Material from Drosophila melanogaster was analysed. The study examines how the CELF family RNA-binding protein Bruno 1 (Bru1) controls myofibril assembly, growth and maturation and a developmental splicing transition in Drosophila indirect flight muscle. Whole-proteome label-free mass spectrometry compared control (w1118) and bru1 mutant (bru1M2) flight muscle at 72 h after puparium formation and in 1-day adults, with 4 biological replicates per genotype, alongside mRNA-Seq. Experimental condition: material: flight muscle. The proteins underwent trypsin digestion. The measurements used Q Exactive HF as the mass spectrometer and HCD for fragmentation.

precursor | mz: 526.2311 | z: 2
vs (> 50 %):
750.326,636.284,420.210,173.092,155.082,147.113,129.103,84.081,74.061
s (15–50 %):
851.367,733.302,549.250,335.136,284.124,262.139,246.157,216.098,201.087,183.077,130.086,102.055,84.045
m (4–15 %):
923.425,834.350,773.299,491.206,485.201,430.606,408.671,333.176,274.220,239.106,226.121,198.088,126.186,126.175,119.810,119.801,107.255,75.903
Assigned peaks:
m/z 84.081: imm(K-NH3)
m/z 636.284: y6
m/z 420.210: y4
m/z 129.103: y1-H2O
m/z 74.061: imm(T)
m/z 147.113: y1
m/z 173.092: a2
m/z 750.326: y7
m/z 733.302: y7-NH3
m/z 183.077: b2-H2O
m/z 851.367: y8
m/z 262.139: y2
m/z 549.250: y5
m/z 130.086: y1-NH3
m/z 102.055: a1
m/z 216.098: int. TN
m/z 201.087: b2
m/z 84.045: imm(E-H2O)
m/z 284.124: b3-H2O
m/z 333.176: y3
m/z 485.201: b5-H2O
m/z 198.088: int. TN-H2O
m/z 773.299: b8-NH3
m/z 834.350: y8-NH3
Possible peptides: {"EATNSESADK": "high"}
Chemical formula: C40H66N12O21
Calculated monoisotopic mass: 1050.4465 Da
Precursor mass error: +1.0 ppm
From protein: Dynein axonemal assembly factor 5 (Dnaaf5, Q8INF7)
Position in protein: 35-44
Species: Drosophila melanogaster
Observed mass: 1050.448 Da